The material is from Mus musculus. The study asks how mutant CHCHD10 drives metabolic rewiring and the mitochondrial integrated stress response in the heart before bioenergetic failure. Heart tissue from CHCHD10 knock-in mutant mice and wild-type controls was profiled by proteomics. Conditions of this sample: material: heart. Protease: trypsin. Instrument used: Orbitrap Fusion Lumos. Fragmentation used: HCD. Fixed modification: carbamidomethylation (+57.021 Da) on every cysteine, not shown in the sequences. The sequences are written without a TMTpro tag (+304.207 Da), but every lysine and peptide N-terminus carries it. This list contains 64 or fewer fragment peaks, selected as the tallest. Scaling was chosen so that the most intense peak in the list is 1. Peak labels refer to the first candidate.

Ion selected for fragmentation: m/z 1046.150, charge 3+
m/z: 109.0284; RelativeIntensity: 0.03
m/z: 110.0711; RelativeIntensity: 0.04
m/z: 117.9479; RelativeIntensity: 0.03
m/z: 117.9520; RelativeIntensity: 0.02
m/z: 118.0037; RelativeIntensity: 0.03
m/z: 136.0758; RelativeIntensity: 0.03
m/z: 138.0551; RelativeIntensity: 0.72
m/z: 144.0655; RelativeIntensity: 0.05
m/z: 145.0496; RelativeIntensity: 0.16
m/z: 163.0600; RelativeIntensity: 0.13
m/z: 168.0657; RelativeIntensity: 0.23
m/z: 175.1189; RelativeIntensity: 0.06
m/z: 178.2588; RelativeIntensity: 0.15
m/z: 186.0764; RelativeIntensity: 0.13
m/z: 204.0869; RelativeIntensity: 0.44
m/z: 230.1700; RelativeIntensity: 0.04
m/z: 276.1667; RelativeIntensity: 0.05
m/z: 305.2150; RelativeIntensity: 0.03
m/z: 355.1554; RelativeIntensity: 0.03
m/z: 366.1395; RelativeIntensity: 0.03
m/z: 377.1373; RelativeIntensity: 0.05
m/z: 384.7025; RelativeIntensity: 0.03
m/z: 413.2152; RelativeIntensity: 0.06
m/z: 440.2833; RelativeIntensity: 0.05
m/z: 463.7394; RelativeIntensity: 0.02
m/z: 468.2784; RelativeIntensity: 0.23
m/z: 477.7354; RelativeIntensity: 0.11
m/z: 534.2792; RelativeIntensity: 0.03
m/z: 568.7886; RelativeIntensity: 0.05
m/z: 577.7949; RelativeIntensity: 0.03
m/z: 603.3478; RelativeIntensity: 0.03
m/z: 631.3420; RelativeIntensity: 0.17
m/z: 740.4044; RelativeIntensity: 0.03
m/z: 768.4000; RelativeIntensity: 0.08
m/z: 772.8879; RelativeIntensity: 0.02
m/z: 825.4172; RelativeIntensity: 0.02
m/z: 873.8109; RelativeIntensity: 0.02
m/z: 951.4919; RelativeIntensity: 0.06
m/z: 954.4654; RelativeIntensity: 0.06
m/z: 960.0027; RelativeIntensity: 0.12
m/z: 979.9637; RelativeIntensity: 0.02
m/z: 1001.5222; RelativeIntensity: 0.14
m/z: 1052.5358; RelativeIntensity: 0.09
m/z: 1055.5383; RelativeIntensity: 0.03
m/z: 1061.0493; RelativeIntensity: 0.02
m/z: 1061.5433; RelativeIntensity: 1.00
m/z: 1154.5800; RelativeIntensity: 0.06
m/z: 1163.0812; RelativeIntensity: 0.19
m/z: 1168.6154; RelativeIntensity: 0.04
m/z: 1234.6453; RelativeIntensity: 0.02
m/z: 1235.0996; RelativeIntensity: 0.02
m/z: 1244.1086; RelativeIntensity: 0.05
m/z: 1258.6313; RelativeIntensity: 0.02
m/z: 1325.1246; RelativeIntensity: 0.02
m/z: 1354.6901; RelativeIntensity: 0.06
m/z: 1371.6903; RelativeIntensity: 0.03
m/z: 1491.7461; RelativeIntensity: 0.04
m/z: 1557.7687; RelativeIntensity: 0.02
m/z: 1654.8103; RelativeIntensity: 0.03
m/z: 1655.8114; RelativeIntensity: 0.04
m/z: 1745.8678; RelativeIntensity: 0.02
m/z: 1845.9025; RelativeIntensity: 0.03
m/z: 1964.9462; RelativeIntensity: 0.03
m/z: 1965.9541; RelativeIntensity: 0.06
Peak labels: immonium H at 110.0711; immonium Y at 136.0758; HexNAc fragment at 138.0551; HexNAc fragment at 144.0655; HexNAc-2H2O at 168.0657; y1+ at 175.1189; HexNAc-H2O at 186.0764; HexNAc at 204.0869; y2+ at 276.1667; intact tag at 305.2150; HexHexNAc at 366.1395; b3++ at 384.7025; b4++ at 413.2152; a1+ at 440.2833; b1+ at 468.2784; b5++ at 477.7354; b6++ at 534.2792; b7-H2O++ at 568.7886; b7++ at 577.7949; a2+ at 603.3478; b2+ at 631.3420; a3+ at 740.4044; b3+ at 768.4000; b10++ at 772.8879; b4+ at 825.4172; b5+ at 954.4654; Y0++ at 960.0027; Y1++ at 1061.5433; b7+ at 1154.5800; Y2++ at 1163.0812; Y3++ at 1244.1086; Y4++ at 1325.1246
What it could be: {"YYHGELSYLN(HexNAc2Hex5)VTR via the M+1 peak": "90%"}
Mods: an N-glycan of composition HexNAc2Hex5 on N10; Monoisotopic mass: 3134.4138 Da; Intensity explained: 73%; Bond coverage: 10 of 12; Measured neutral mass: 3135.428 Da (M+1 peak); Residues the ladder does not order: Y8-N10